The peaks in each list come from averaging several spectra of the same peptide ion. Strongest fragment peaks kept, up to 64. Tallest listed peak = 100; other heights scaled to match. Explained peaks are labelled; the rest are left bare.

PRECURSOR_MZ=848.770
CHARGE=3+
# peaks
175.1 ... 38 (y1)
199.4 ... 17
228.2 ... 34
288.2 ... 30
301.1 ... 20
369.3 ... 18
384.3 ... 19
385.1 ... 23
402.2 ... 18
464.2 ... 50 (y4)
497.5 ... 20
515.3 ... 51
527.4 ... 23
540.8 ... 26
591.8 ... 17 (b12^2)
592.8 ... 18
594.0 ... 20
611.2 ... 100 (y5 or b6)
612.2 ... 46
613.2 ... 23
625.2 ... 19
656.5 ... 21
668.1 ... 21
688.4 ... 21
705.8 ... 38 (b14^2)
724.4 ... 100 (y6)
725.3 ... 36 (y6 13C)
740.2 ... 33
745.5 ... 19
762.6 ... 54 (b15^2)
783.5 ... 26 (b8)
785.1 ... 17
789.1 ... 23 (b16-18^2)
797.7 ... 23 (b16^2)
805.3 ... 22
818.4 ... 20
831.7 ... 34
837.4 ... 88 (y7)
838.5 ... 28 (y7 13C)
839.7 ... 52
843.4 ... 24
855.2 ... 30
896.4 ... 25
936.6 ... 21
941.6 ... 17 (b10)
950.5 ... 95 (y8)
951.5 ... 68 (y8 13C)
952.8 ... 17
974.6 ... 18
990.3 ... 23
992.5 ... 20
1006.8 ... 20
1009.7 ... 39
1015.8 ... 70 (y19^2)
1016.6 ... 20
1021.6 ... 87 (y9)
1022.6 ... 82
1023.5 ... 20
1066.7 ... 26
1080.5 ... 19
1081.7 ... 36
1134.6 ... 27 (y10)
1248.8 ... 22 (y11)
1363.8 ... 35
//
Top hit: IN(deam)VDAPGN(deam)TGLQNNLALLLFSSDR
Conf.: very low, 35%
Lower-ranked matches: INVDAPGN(deam)TGLQN(deam)NLALLLFSSDR - very low, 20%; IN(deam)VDAPGNTGLQN(deam)NLALLLFSSDR - very low, 20%; INVDAPGN(deam)TGLQNN(deam)LALLLFSSDR - very low, 10%

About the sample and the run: The biological source of the sample is Escherichia coli. Frag. method: HCD. Expect fragment mass errors of up to 0.5 m/z.